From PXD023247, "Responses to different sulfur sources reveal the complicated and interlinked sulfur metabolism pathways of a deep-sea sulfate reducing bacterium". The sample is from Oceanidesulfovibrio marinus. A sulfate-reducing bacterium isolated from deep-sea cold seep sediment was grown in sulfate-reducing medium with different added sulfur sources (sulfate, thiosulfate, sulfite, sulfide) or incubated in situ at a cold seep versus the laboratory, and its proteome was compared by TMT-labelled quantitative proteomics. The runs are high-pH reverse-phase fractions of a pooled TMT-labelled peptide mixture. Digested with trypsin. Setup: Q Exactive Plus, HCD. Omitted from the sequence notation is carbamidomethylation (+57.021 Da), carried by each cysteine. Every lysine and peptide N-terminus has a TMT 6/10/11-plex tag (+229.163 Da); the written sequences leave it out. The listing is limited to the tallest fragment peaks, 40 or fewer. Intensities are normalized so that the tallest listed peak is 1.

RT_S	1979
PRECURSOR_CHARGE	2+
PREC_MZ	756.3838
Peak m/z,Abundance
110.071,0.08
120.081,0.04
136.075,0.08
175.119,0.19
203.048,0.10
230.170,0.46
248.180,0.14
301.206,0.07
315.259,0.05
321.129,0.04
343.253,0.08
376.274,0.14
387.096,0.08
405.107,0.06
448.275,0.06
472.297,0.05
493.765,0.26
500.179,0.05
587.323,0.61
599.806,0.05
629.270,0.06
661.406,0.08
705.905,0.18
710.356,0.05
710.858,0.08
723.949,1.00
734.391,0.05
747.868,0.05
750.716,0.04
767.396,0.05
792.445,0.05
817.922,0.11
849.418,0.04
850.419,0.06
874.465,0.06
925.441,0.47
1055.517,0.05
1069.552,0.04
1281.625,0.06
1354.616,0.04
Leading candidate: LEDPGWSHWR
Chance of being right: 0.45
Neutral mass: 1510.753 Da
What each peak is: H immonium (110.07), y1 (175.12), cleaved tag (230.17), a1 (315.26), b1 (343.25), b2 (472.30), b3 (587.32), p-NH3^2+ (747.87), y7 (925.44)